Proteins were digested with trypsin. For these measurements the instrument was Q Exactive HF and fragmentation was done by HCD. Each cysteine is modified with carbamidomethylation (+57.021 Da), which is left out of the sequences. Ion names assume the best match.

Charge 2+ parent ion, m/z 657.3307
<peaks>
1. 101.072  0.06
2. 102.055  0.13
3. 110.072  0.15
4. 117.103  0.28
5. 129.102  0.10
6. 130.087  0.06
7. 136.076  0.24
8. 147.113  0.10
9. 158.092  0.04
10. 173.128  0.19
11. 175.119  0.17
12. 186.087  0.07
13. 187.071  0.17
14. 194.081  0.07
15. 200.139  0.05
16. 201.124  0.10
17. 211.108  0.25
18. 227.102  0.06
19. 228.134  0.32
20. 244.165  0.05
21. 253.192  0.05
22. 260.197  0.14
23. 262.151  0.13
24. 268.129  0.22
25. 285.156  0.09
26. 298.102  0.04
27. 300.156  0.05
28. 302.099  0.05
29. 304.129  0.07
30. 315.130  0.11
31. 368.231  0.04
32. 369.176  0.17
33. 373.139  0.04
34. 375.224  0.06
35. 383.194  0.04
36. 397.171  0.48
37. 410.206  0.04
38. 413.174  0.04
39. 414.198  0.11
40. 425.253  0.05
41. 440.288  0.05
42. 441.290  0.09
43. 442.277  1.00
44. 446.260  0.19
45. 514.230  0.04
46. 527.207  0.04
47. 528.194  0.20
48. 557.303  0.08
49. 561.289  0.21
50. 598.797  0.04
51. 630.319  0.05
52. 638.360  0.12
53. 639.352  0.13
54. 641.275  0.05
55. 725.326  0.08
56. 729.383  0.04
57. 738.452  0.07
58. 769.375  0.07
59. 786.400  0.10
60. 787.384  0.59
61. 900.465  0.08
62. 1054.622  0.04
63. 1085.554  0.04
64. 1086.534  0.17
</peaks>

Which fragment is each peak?
y1 +K (147.113) | y2 +L (260.197) | y3 +D (375.224) | y4 +A (446.260) | y5 +N[Deamidated] (561.289) | y7 +PE (787.384) | y8 +I (900.465) | y10 +GE (1086.534) | b2 +VQ (228.134) | b3 +G (285.156) | b4 +E (414.198) | y1-H2O (129.102) | y1-NH3 (130.087) | y7-H2O (769.375) | y11-H2O^2 (598.797) | b2-NH3 (211.108) | b3-NH3 (268.129) | b4-NH3 (397.171) | a2 (200.139) | int(GEI) (300.156) | int(N[Deamidated]AD) (302.099) | int(QGE) (315.130) | int(PEN[Deamidated]AD) (528.194) | int(PEN[Deamidated]ADL) (641.275) | imm. Q (101.072) | imm. E (102.055)

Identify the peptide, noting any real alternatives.
VQGEIPEN[Deamidated]ADLK - almost certain